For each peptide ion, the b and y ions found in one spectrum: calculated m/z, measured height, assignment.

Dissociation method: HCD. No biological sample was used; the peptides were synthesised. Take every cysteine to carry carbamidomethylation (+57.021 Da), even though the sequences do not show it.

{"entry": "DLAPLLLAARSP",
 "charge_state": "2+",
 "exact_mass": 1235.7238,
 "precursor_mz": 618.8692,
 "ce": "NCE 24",
 "peak_list": [
  {"MZ": 116.0706, "RelativeIntensity": 5, "ion": "y1"},
  {"MZ": 203.1026, "RelativeIntensity": 8, "ion": "y2"},
  {"MZ": 229.1183, "RelativeIntensity": 22, "ion": "b2"},
  {"MZ": 300.1554, "RelativeIntensity": 16, "ion": "b3"},
  {"MZ": 359.2037, "RelativeIntensity": 5, "ion": "y3"},
  {"MZ": 397.2082, "RelativeIntensity": 2, "ion": "b4"},
  {"MZ": 430.2408, "RelativeIntensity": 11, "ion": "y4"},
  {"MZ": 469.2951, "RelativeIntensity": 100, "ion": "y9++"},
  {"MZ": 501.2780, "RelativeIntensity": 21, "ion": "y5"},
  {"MZ": 504.8137, "RelativeIntensity": 17, "ion": "y10++"},
  {"MZ": 510.2922, "RelativeIntensity": 4, "ion": "b5"},
  {"MZ": 561.3375, "RelativeIntensity": 1, "ion": "b11++"},
  {"MZ": 614.3621, "RelativeIntensity": 21, "ion": "y6"},
  {"MZ": 623.3763, "RelativeIntensity": 8, "ion": "b6"},
  {"MZ": 727.4461, "RelativeIntensity": 11, "ion": "y7"},
  {"MZ": 736.4603, "RelativeIntensity": 5, "ion": "b7"},
  {"MZ": 807.4974, "RelativeIntensity": 3, "ion": "b8"},
  {"MZ": 840.5302, "RelativeIntensity": 3, "ion": "y8"},
  {"MZ": 937.5829, "RelativeIntensity": 29, "ion": "y9"},
  {"MZ": 1008.6201, "RelativeIntensity": 4, "ion": "y10"},
  {"MZ": 1034.6357, "RelativeIntensity": 5, "ion": "b10"},
  {"MZ": 1121.6677, "RelativeIntensity": 3, "ion": "b11"}
]}

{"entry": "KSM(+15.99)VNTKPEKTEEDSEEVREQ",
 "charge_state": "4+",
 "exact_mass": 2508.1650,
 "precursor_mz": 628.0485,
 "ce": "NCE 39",
 "peak_list": [
  {"MZ": 147.0764, "RelativeIntensity": 73, "ion": "y1"},
  {"MZ": 363.1697, "RelativeIntensity": 5, "ion": "b3"},
  {"MZ": 432.2201, "RelativeIntensity": 32, "ion": "y3"},
  {"MZ": 462.2381, "RelativeIntensity": 11, "ion": "b4"},
  {"MZ": 531.2885, "RelativeIntensity": 78, "ion": "y4"},
  {"MZ": 576.2810, "RelativeIntensity": 8, "ion": "b5"},
  {"MZ": 660.3311, "RelativeIntensity": 100, "ion": "y5"},
  {"MZ": 677.3287, "RelativeIntensity": 16, "ion": "b6"},
  {"MZ": 739.8339, "RelativeIntensity": 8, "ion": "y12++"},
  {"MZ": 789.3737, "RelativeIntensity": 38, "ion": "y6"},
  {"MZ": 817.3905, "RelativeIntensity": 8, "ion": "b14++"},
  {"MZ": 852.8816, "RelativeIntensity": 11, "ion": "y14++"},
  {"MZ": 876.4058, "RelativeIntensity": 51, "ion": "y7"},
  {"MZ": 991.4327, "RelativeIntensity": 27, "ion": "y8"},
  {"MZ": 1120.4753, "RelativeIntensity": 8, "ion": "y9"},
  {"MZ": 1249.5178, "RelativeIntensity": 8, "ion": "y10"},
  {"MZ": 1350.5656, "RelativeIntensity": 11, "ion": "y11"}
]}

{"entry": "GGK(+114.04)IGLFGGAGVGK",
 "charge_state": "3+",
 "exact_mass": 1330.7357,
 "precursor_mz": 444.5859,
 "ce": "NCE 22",
 "peak_list": [
  {"MZ": 115.0502, "RelativeIntensity": 3, "ion": "b2"},
  {"MZ": 204.1343, "RelativeIntensity": 6, "ion": "y2"},
  {"MZ": 216.1343, "RelativeIntensity": 1, "ion": "y5++"},
  {"MZ": 244.6450, "RelativeIntensity": 2, "ion": "y6++"},
  {"MZ": 264.1505, "RelativeIntensity": 1, "ion": "b5++"},
  {"MZ": 273.1557, "RelativeIntensity": 7, "ion": "y7++"},
  {"MZ": 303.2027, "RelativeIntensity": 2, "ion": "y3"},
  {"MZ": 320.6925, "RelativeIntensity": 5, "ion": "b6++"},
  {"MZ": 346.6899, "RelativeIntensity": 47, "ion": "y8++"},
  {"MZ": 357.1881, "RelativeIntensity": 7, "ion": "b3"},
  {"MZ": 360.2242, "RelativeIntensity": 12, "ion": "y4"},
  {"MZ": 394.2267, "RelativeIntensity": 5, "ion": "b7++"},
  {"MZ": 403.2320, "RelativeIntensity": 1, "ion": "y9++"},
  {"MZ": 422.7374, "RelativeIntensity": 2, "ion": "b8++"},
  {"MZ": 431.2613, "RelativeIntensity": 7, "ion": "y5"},
  {"MZ": 470.2722, "RelativeIntensity": 8, "ion": "b4"},
  {"MZ": 488.2827, "RelativeIntensity": 26, "ion": "y6"},
  {"MZ": 527.2936, "RelativeIntensity": 16, "ion": "b5"},
  {"MZ": 545.3042, "RelativeIntensity": 100, "ion": "y7"},
  {"MZ": 609.3537, "RelativeIntensity": 7, "ion": "y12++"},
  {"MZ": 640.3777, "RelativeIntensity": 51, "ion": "b6"},
  {"MZ": 692.3726, "RelativeIntensity": 31, "ion": "y8"},
  {"MZ": 787.4461, "RelativeIntensity": 5, "ion": "b7"},
  {"MZ": 805.4567, "RelativeIntensity": 2, "ion": "y9"},
  {"MZ": 844.4676, "RelativeIntensity": 1, "ion": "b8"},
  {"MZ": 862.4781, "RelativeIntensity": 2, "ion": "y10"}
]}

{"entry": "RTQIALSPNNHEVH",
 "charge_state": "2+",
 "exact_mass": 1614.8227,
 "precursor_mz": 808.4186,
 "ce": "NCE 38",
 "peak_list": [
  {"MZ": 156.0768, "RelativeIntensity": 100, "ion": "y1"},
  {"MZ": 255.1452, "RelativeIntensity": 35, "ion": "y2"},
  {"MZ": 384.1878, "RelativeIntensity": 14, "ion": "y3"},
  {"MZ": 386.2146, "RelativeIntensity": 5, "ion": "b3"},
  {"MZ": 499.2987, "RelativeIntensity": 9, "ion": "b4"},
  {"MZ": 521.2466, "RelativeIntensity": 5, "ion": "y4"},
  {"MZ": 570.3358, "RelativeIntensity": 12, "ion": "b5"},
  {"MZ": 616.8284, "RelativeIntensity": 52, "ion": "b11++"},
  {"MZ": 681.3497, "RelativeIntensity": 47, "ion": "b12++"},
  {"MZ": 683.4199, "RelativeIntensity": 30, "ion": "b6"},
  {"MZ": 730.8839, "RelativeIntensity": 8, "ion": "b13++"},
  {"MZ": 770.4519, "RelativeIntensity": 60, "ion": "b7"},
  {"MZ": 846.3853, "RelativeIntensity": 8, "ion": "y7"},
  {"MZ": 981.5476, "RelativeIntensity": 28, "ion": "b9"},
  {"MZ": 1095.5906, "RelativeIntensity": 86, "ion": "b10"},
  {"MZ": 1232.6494, "RelativeIntensity": 8, "ion": "b11"},
  {"MZ": 1361.6920, "RelativeIntensity": 14, "ion": "b12"}
]}

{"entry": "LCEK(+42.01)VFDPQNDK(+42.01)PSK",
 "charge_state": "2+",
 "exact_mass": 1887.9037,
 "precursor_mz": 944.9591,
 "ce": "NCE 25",
 "peak_list": [
  {"MZ": 274.1220, "RelativeIntensity": 10, "ion": "b2"},
  {"MZ": 331.1976, "RelativeIntensity": 59, "ion": "y3"},
  {"MZ": 403.1646, "RelativeIntensity": 11, "ion": "b3"},
  {"MZ": 501.3031, "RelativeIntensity": 14, "ion": "y4"},
  {"MZ": 573.2701, "RelativeIntensity": 40, "ion": "b4"},
  {"MZ": 616.3301, "RelativeIntensity": 5, "ion": "y5"},
  {"MZ": 672.3385, "RelativeIntensity": 36, "ion": "b5"},
  {"MZ": 730.3730, "RelativeIntensity": 5, "ion": "y6"},
  {"MZ": 743.8804, "RelativeIntensity": 4, "ion": "y12++"},
  {"MZ": 819.4069, "RelativeIntensity": 16, "ion": "b6"},
  {"MZ": 888.4171, "RelativeIntensity": 5, "ion": "y14++"},
  {"MZ": 934.4339, "RelativeIntensity": 35, "ion": "b7"},
  {"MZ": 955.4843, "RelativeIntensity": 100, "ion": "y8"},
  {"MZ": 1070.5112, "RelativeIntensity": 48, "ion": "y9"},
  {"MZ": 1217.5797, "RelativeIntensity": 89, "ion": "y10"},
  {"MZ": 1316.6481, "RelativeIntensity": 42, "ion": "y11"},
  {"MZ": 1486.7537, "RelativeIntensity": 12, "ion": "y12"},
  {"MZ": 1558.7206, "RelativeIntensity": 17, "ion": "b12"},
  {"MZ": 1615.7963, "RelativeIntensity": 5, "ion": "y13"}
]}

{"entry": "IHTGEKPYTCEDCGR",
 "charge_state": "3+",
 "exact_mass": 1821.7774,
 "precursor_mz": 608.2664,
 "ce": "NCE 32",
 "peak_list": [
  {"MZ": 175.1190, "RelativeIntensity": 4, "ion": "y1"},
  {"MZ": 232.1404, "RelativeIntensity": 3, "ion": "y2"},
  {"MZ": 251.1503, "RelativeIntensity": 92, "ion": "b2"},
  {"MZ": 352.1979, "RelativeIntensity": 11, "ion": "b3"},
  {"MZ": 392.1711, "RelativeIntensity": 32, "ion": "y3"},
  {"MZ": 398.6393, "RelativeIntensity": 2, "ion": "y6++"},
  {"MZ": 507.1980, "RelativeIntensity": 14, "ion": "y4"},
  {"MZ": 538.2620, "RelativeIntensity": 2, "ion": "b5"},
  {"MZ": 579.2211, "RelativeIntensity": 16, "ion": "y9++"},
  {"MZ": 636.2406, "RelativeIntensity": 18, "ion": "y5"},
  {"MZ": 643.2686, "RelativeIntensity": 16, "ion": "y10++"},
  {"MZ": 666.3569, "RelativeIntensity": 2, "ion": "b6"},
  {"MZ": 707.7899, "RelativeIntensity": 2, "ion": "y11++"},
  {"MZ": 736.3007, "RelativeIntensity": 26, "ion": "y12++"},
  {"MZ": 786.8245, "RelativeIntensity": 100, "ion": "y13++"},
  {"MZ": 796.2712, "RelativeIntensity": 28, "ion": "y6"},
  {"MZ": 855.3539, "RelativeIntensity": 6, "ion": "y14++"},
  {"MZ": 897.3189, "RelativeIntensity": 30, "ion": "y7"},
  {"MZ": 1060.3822, "RelativeIntensity": 12, "ion": "y8"},
  {"MZ": 1157.4351, "RelativeIntensity": 82, "ion": "y9"},
  {"MZ": 1285.5300, "RelativeIntensity": 2, "ion": "y10"}
]}

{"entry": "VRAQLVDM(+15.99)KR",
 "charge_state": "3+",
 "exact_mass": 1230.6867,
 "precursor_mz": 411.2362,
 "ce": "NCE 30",
 "peak_list": [
  {"MZ": 175.1190, "RelativeIntensity": 23, "ion": "y1"},
  {"MZ": 225.6283, "RelativeIntensity": 25, "ion": "y3++"},
  {"MZ": 228.1399, "RelativeIntensity": 13, "ion": "b4++"},
  {"MZ": 256.1768, "RelativeIntensity": 4, "ion": "b2"},
  {"MZ": 283.1418, "RelativeIntensity": 8, "ion": "y4++"},
  {"MZ": 284.6819, "RelativeIntensity": 6, "ion": "b5++"},
  {"MZ": 303.2139, "RelativeIntensity": 11, "ion": "y2"},
  {"MZ": 327.2139, "RelativeIntensity": 4, "ion": "b3"},
  {"MZ": 332.6760, "RelativeIntensity": 5, "ion": "y5++"},
  {"MZ": 389.2180, "RelativeIntensity": 2, "ion": "y6++"},
  {"MZ": 450.2493, "RelativeIntensity": 13, "ion": "y3"},
  {"MZ": 455.2725, "RelativeIntensity": 100, "ion": "b4"},
  {"MZ": 565.2762, "RelativeIntensity": 71, "ion": "y4"},
  {"MZ": 566.8164, "RelativeIntensity": 3, "ion": "y9++"},
  {"MZ": 568.3566, "RelativeIntensity": 96, "ion": "b5"},
  {"MZ": 664.3447, "RelativeIntensity": 22, "ion": "y5"},
  {"MZ": 667.4250, "RelativeIntensity": 5, "ion": "b6"},
  {"MZ": 777.4287, "RelativeIntensity": 2, "ion": "y6"},
  {"MZ": 782.4519, "RelativeIntensity": 18, "ion": "b7"}
]}

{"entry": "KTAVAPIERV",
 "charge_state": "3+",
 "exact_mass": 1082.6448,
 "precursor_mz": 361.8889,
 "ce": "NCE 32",
 "peak_list": [
  {"MZ": 118.0863, "RelativeIntensity": 12, "ion": "y1"},
  {"MZ": 230.1499, "RelativeIntensity": 8, "ion": "b2"},
  {"MZ": 274.1874, "RelativeIntensity": 19, "ion": "y2"},
  {"MZ": 301.1870, "RelativeIntensity": 18, "ion": "b3"},
  {"MZ": 307.1870, "RelativeIntensity": 30, "ion": "y5++"},
  {"MZ": 400.2554, "RelativeIntensity": 39, "ion": "b4"},
  {"MZ": 403.2299, "RelativeIntensity": 76, "ion": "y3"},
  {"MZ": 471.2926, "RelativeIntensity": 40, "ion": "b5"},
  {"MZ": 478.2822, "RelativeIntensity": 11, "ion": "y9++"},
  {"MZ": 516.3140, "RelativeIntensity": 100, "ion": "y4"},
  {"MZ": 568.3453, "RelativeIntensity": 2, "ion": "b6"},
  {"MZ": 613.3668, "RelativeIntensity": 72, "ion": "y5"},
  {"MZ": 684.4039, "RelativeIntensity": 4, "ion": "y6"}
]}

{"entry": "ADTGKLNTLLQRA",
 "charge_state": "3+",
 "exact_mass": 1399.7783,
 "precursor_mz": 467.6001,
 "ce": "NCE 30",
 "peak_list": [
  {"MZ": 187.0713, "RelativeIntensity": 25, "ion": "b2"},
  {"MZ": 244.1530, "RelativeIntensity": 4, "ion": "y4++"},
  {"MZ": 246.1561, "RelativeIntensity": 6, "ion": "y2"},
  {"MZ": 288.1190, "RelativeIntensity": 2, "ion": "b3"},
  {"MZ": 374.2146, "RelativeIntensity": 35, "ion": "y3"},
  {"MZ": 401.2087, "RelativeIntensity": 2, "ion": "b8++"},
  {"MZ": 487.2987, "RelativeIntensity": 100, "ion": "y4"},
  {"MZ": 514.2928, "RelativeIntensity": 3, "ion": "b10++"},
  {"MZ": 528.8298, "RelativeIntensity": 8, "ion": "y9++"},
  {"MZ": 557.3406, "RelativeIntensity": 16, "ion": "y10++"},
  {"MZ": 586.3195, "RelativeIntensity": 4, "ion": "b6"},
  {"MZ": 600.3828, "RelativeIntensity": 21, "ion": "y5"},
  {"MZ": 607.8644, "RelativeIntensity": 33, "ion": "y11++"},
  {"MZ": 656.3726, "RelativeIntensity": 15, "ion": "b12++"},
  {"MZ": 665.3779, "RelativeIntensity": 18, "ion": "y12++"},
  {"MZ": 700.3624, "RelativeIntensity": 4, "ion": "b7"},
  {"MZ": 701.4304, "RelativeIntensity": 12, "ion": "y6"},
  {"MZ": 801.4101, "RelativeIntensity": 14, "ion": "b8"},
  {"MZ": 815.4734, "RelativeIntensity": 20, "ion": "y7"},
  {"MZ": 914.4942, "RelativeIntensity": 3, "ion": "b9"},
  {"MZ": 928.5574, "RelativeIntensity": 19, "ion": "y8"}
]}

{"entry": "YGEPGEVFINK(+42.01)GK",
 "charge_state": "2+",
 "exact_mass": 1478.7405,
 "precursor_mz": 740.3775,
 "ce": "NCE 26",
 "peak_list": [
  {"MZ": 204.1343, "RelativeIntensity": 3, "ion": "y2"},
  {"MZ": 221.0921, "RelativeIntensity": 13, "ion": "b2"},
  {"MZ": 350.1347, "RelativeIntensity": 12, "ion": "b3"},
  {"MZ": 374.2398, "RelativeIntensity": 2, "ion": "y3"},
  {"MZ": 447.1874, "RelativeIntensity": 1, "ion": "b4"},
  {"MZ": 488.2827, "RelativeIntensity": 9, "ion": "y4"},
  {"MZ": 504.2089, "RelativeIntensity": 1, "ion": "b5"},
  {"MZ": 565.8138, "RelativeIntensity": 100, "ion": "y10++"},
  {"MZ": 601.3668, "RelativeIntensity": 8, "ion": "y5"},
  {"MZ": 630.3351, "RelativeIntensity": 2, "ion": "y11++"},
  {"MZ": 633.2515, "RelativeIntensity": 4, "ion": "b6"},
  {"MZ": 732.3199, "RelativeIntensity": 3, "ion": "b7"},
  {"MZ": 748.4352, "RelativeIntensity": 21, "ion": "y6"},
  {"MZ": 847.5036, "RelativeIntensity": 12, "ion": "y7"},
  {"MZ": 879.3883, "RelativeIntensity": 1, "ion": "b8"},
  {"MZ": 976.5462, "RelativeIntensity": 3, "ion": "y8"},
  {"MZ": 1033.5676, "RelativeIntensity": 7, "ion": "y9"},
  {"MZ": 1130.6205, "RelativeIntensity": 29, "ion": "y10"},
  {"MZ": 1316.6844, "RelativeIntensity": 1, "ion": "y12"}
]}

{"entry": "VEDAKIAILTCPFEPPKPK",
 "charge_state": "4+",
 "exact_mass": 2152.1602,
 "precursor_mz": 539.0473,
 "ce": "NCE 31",
 "peak_list": [
  {"MZ": 147.1128, "RelativeIntensity": 11, "ion": "y1"},
  {"MZ": 229.1183, "RelativeIntensity": 20, "ion": "b2"},
  {"MZ": 244.1656, "RelativeIntensity": 19, "ion": "y2"},
  {"MZ": 283.6867, "RelativeIntensity": 19, "ion": "y5++"},
  {"MZ": 344.1452, "RelativeIntensity": 3, "ion": "b3"},
  {"MZ": 372.2605, "RelativeIntensity": 3, "ion": "y3"},
  {"MZ": 420.7449, "RelativeIntensity": 3, "ion": "b8++"},
  {"MZ": 469.3133, "RelativeIntensity": 10, "ion": "y4"},
  {"MZ": 470.2686, "RelativeIntensity": 24, "ion": "y8++"},
  {"MZ": 477.2870, "RelativeIntensity": 9, "ion": "b9++"},
  {"MZ": 527.8108, "RelativeIntensity": 4, "ion": "b10++"},
  {"MZ": 550.2839, "RelativeIntensity": 10, "ion": "y9++"},
  {"MZ": 566.3661, "RelativeIntensity": 100, "ion": "y5"},
  {"MZ": 656.3614, "RelativeIntensity": 4, "ion": "b6"},
  {"MZ": 695.4086, "RelativeIntensity": 15, "ion": "y6"},
  {"MZ": 727.3985, "RelativeIntensity": 20, "ion": "b7"},
  {"MZ": 729.8867, "RelativeIntensity": 3, "ion": "b13++"},
  {"MZ": 840.4825, "RelativeIntensity": 23, "ion": "b8"},
  {"MZ": 842.4771, "RelativeIntensity": 15, "ion": "y7"},
  {"MZ": 939.5298, "RelativeIntensity": 48, "ion": "y8"},
  {"MZ": 953.5666, "RelativeIntensity": 13, "ion": "b9"},
  {"MZ": 1054.6143, "RelativeIntensity": 4, "ion": "b10"},
  {"MZ": 1099.5604, "RelativeIntensity": 3, "ion": "y9"},
  {"MZ": 1214.6449, "RelativeIntensity": 3, "ion": "b11"}
]}

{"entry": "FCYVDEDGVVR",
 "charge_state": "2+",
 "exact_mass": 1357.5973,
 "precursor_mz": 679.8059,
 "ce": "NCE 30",
 "peak_list": [
  {"MZ": 175.1190, "RelativeIntensity": 9, "ion": "y1"},
  {"MZ": 274.1874, "RelativeIntensity": 5, "ion": "y2"},
  {"MZ": 308.1064, "RelativeIntensity": 75, "ion": "b2"},
  {"MZ": 373.2558, "RelativeIntensity": 1, "ion": "y3"},
  {"MZ": 430.2773, "RelativeIntensity": 25, "ion": "y4"},
  {"MZ": 471.1697, "RelativeIntensity": 21, "ion": "b3"},
  {"MZ": 545.3042, "RelativeIntensity": 12, "ion": "y5"},
  {"MZ": 570.2381, "RelativeIntensity": 2, "ion": "b4"},
  {"MZ": 606.2717, "RelativeIntensity": 6, "ion": "y10++"},
  {"MZ": 674.3468, "RelativeIntensity": 24, "ion": "y6"},
  {"MZ": 789.3737, "RelativeIntensity": 68, "ion": "y7"},
  {"MZ": 888.4421, "RelativeIntensity": 61, "ion": "y8"},
  {"MZ": 1051.5055, "RelativeIntensity": 100, "ion": "y9"},
  {"MZ": 1211.5361, "RelativeIntensity": 6, "ion": "y10"}
]}